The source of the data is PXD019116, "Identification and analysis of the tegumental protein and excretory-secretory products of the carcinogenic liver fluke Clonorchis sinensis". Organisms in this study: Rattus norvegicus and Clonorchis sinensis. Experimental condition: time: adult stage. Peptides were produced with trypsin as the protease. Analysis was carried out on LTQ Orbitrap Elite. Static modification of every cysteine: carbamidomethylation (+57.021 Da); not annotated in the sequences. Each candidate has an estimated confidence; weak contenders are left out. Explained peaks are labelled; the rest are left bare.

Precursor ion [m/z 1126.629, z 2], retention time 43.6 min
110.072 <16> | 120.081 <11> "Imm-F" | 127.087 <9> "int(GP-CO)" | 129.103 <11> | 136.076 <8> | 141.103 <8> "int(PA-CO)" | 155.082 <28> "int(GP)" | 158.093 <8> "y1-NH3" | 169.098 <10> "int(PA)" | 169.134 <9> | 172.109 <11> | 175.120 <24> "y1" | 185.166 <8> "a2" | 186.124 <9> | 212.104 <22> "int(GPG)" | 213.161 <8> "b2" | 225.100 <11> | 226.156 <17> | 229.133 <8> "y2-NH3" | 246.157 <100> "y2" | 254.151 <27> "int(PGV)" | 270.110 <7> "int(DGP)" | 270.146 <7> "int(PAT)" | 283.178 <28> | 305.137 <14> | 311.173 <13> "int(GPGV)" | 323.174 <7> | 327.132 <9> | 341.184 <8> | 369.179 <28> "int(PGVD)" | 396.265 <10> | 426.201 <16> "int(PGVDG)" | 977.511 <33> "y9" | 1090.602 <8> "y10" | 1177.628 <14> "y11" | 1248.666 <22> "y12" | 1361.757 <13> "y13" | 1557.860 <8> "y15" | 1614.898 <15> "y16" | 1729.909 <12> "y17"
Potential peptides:
* VLGPGVDGPVLASLPATFTVDAR (confidence 99%)
Modifications: none | Calculated monoisotopic mass: 2251.2212 Da | Backbone bonds with an ion: 11 of 22